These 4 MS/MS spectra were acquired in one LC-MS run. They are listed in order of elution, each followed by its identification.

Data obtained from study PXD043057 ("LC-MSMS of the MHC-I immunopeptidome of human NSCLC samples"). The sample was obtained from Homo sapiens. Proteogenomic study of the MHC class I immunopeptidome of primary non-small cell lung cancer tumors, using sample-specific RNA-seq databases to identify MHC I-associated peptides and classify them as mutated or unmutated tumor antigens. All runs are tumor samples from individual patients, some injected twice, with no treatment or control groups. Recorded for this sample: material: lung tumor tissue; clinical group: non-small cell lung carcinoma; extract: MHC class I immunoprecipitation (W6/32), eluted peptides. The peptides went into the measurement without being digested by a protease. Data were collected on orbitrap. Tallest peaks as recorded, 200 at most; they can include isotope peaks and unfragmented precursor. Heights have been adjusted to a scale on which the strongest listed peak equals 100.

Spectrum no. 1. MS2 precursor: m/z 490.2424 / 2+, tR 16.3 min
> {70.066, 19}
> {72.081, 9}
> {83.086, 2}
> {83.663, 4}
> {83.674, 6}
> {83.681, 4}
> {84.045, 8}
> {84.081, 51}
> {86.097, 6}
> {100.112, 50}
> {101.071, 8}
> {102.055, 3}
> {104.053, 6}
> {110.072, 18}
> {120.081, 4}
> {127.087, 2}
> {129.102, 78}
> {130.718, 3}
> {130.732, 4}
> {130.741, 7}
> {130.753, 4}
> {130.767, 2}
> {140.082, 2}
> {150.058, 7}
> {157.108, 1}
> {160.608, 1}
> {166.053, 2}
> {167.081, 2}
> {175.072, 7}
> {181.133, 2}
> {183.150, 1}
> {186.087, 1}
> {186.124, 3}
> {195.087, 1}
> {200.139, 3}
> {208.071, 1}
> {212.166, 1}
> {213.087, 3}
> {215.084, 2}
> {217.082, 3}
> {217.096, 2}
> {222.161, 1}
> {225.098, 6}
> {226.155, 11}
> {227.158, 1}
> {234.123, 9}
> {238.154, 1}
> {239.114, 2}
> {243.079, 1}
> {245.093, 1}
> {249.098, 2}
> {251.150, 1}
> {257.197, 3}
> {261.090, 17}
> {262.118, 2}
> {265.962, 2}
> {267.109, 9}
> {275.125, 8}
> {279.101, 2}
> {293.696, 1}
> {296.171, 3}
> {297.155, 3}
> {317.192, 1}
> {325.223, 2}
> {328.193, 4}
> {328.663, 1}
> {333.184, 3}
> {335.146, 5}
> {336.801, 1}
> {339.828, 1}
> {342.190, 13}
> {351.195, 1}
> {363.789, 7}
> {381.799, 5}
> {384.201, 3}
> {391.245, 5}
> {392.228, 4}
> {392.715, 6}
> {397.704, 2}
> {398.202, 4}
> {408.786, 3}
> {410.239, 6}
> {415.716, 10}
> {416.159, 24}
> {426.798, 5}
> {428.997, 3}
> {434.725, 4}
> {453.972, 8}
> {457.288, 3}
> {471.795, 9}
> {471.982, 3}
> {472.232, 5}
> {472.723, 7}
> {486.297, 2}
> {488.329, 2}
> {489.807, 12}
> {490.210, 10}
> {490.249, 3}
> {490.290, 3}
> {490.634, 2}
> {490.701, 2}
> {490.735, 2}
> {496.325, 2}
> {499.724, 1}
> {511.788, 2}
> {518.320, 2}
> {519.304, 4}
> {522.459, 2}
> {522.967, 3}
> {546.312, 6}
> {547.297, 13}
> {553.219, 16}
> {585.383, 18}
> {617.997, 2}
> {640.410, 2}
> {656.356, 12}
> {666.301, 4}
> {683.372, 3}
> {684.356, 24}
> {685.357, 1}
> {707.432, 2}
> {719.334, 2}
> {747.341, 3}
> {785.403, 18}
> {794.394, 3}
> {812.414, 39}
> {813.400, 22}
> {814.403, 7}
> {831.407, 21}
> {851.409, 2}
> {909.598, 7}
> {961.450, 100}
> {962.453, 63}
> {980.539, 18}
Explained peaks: 150.06 (y1+), 279.10 (y2+), 416.16 (y3+), 553.22 (y4+), 666.30 (y5+), 794.39 (y6+), 397.70 (y6++), 851.41 (y7+), 186.09 (b2+), 351.20 (b6++), 415.72 (b7++), 261.09 (y2-H2O+), 296.17 (b3-H2O+), 297.16 (b3-NH3+), 410.24 (b4-NH3+), 546.31 (b5-H2O+), 547.30 (b5-NH3+), 683.37 (b6-H2O+), 684.36 (b6-NH3+), 342.19 (b6-H2O++), 812.41 (b7-H2O+), 813.40 (b7-NH3+), 101.07 (a1+), 84.05 (imm E-H2O), 84.08 (imm K-NH3), 86.10 (imm L/I), 102.06 (imm E), 104.05 (imm M), 110.07 (imm H), 685.36 (b6-NH3+ isotope), 814.40 (b7-NH3+ isotope)
Matches:
- QGKIHHEM (confidence 99%)

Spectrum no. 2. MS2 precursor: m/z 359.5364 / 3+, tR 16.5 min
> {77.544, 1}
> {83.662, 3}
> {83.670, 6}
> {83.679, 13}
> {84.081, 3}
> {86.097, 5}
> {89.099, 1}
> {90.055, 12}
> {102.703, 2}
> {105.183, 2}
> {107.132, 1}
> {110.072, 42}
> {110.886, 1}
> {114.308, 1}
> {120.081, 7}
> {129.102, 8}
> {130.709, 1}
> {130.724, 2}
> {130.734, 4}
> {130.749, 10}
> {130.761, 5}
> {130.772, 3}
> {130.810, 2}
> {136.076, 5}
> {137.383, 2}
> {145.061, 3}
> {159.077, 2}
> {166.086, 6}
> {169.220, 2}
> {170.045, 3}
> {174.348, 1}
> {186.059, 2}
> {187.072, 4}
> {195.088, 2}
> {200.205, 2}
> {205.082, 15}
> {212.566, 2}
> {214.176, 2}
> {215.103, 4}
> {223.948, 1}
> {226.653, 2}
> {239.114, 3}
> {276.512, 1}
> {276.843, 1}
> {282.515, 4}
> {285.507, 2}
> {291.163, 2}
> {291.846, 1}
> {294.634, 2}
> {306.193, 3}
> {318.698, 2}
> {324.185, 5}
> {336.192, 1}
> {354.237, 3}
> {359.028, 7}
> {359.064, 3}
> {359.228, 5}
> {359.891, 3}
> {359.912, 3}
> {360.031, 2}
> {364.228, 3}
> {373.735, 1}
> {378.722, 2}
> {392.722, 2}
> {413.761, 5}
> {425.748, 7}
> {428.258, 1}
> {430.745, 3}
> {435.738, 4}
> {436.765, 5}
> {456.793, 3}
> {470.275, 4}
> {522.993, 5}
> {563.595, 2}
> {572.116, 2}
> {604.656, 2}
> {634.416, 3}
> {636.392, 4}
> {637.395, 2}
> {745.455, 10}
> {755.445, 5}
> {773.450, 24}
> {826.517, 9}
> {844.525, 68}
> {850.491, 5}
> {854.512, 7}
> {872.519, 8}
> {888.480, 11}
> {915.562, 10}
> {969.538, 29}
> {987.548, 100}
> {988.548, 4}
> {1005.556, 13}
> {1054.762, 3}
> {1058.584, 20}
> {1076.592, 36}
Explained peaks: 90.06 (y1+), 205.08 (y2+), 470.28 (y8++), 239.11 (b2+), 636.39 (b5+), 318.70 (b5++), 773.45 (b6+), 872.52 (b7+), 436.77 (b7++), 987.55 (b8+), 187.07 (y2-H2O+), 755.45 (b6-H2O+), 378.72 (b6-NH3++), 854.51 (b7-H2O+), 428.26 (b7-NH3++), 969.54 (b8-H2O+), 745.46 (a6+), 844.53 (a7+), 1076.59 (precursor+), 215.10 (internal VD), 84.08 (imm K-NH3), 86.10 (imm L/I), 110.07 (imm H), 637.40 (b5+ isotope), 988.55 (b8+ isotope)
Matches:
- HTKIRHVDA (confidence 99%)

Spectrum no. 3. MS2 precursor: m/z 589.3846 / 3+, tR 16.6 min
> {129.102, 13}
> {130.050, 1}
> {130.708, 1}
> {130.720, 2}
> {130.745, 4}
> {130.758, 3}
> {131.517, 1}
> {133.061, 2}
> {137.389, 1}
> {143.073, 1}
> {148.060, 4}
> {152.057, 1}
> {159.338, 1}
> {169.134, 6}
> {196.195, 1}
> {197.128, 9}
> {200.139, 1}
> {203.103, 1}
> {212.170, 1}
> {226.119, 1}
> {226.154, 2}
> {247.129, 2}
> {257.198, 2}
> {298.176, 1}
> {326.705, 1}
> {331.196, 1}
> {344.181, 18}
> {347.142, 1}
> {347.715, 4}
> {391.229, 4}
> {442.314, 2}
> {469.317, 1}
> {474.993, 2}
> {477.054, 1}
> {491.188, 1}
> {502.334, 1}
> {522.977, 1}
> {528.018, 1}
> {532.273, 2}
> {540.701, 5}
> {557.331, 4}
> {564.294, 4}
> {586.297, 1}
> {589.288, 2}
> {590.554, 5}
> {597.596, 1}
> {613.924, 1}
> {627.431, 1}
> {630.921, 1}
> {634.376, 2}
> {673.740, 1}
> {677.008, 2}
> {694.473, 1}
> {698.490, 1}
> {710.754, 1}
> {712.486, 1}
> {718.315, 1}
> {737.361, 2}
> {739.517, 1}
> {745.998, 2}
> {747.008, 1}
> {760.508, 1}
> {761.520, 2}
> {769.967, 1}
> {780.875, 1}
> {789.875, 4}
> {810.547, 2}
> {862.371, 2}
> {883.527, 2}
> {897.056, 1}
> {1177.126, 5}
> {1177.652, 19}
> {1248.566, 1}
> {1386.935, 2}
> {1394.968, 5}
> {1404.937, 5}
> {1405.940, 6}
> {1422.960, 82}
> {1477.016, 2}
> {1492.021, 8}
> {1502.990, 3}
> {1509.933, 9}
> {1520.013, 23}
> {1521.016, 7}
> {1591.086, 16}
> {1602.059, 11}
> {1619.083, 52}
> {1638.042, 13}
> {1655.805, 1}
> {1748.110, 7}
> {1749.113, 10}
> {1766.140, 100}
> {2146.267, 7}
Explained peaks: 148.06 (y1+), 247.13 (y2+), 344.18 (y3+), 883.53 (y8+), 1509.93 (y13+), 1638.04 (y14+), 257.20 (b2+), 129.10 (b2++), 627.43 (b5+), 442.31 (b7++), 613.92 (b10++), 1422.96 (b12+), 1520.01 (b13+), 760.51 (b13++), 1619.08 (b14+), 130.05 (y1-H2O+), 1405.94 (b12-NH3+), 1502.99 (b13-NH3+), 1602.06 (b14-NH3+), 1394.97 (a12+), 1492.02 (a13+), 1591.09 (a14+), 1766.14 (precursor+), 169.13 (internal PV-CO), 197.13 (internal PV), 1521.02 (b13+ isotope)
Matches:
- KKKKNKKKKSPVPVE (confidence 90%)

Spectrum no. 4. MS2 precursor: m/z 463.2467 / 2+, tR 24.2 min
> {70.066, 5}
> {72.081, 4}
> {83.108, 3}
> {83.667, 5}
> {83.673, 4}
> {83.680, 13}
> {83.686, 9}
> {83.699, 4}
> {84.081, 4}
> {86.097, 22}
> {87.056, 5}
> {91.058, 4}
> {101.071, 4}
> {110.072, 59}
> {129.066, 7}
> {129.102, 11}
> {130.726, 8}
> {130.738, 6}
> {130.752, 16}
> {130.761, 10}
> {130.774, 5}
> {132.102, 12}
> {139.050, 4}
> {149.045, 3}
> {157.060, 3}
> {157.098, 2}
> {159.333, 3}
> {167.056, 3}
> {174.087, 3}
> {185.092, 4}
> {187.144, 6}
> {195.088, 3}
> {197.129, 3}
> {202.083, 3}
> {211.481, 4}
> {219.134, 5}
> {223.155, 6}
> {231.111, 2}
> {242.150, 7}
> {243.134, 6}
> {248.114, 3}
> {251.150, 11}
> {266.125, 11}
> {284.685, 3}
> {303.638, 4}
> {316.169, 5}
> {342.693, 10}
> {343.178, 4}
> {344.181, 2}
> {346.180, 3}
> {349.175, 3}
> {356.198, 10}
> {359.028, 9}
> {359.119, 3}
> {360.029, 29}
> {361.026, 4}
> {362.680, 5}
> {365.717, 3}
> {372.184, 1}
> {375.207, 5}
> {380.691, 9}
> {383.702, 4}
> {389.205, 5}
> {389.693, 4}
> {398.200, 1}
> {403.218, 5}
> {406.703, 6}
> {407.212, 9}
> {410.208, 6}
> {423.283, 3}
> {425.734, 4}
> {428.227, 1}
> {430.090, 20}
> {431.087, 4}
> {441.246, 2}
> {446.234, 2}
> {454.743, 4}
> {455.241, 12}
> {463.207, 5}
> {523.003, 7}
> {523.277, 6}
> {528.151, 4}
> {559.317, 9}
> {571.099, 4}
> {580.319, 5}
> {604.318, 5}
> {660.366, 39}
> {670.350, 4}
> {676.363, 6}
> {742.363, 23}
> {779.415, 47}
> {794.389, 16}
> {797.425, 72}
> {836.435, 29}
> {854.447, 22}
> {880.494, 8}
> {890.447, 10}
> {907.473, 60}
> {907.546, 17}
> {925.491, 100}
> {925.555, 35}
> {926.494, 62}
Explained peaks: 132.10 (y1+), 219.13 (y2+), 403.22 (y4+), 559.32 (y5+), 660.37 (y6+), 797.43 (y7+), 854.45 (y8+), 129.07 (b2+), 266.13 (b3+), 523.28 (b5+), 794.39 (b8+), 779.42 (y7-H2O+), 836.44 (y8-H2O+), 248.11 (b3-H2O+), 101.07 (a2+), 428.23 (internal RPSS), 70.07 (imm P), 86.10 (imm L/I), 110.07 (imm H)
Matches:
- AGHTRPSSL (confidence 99%)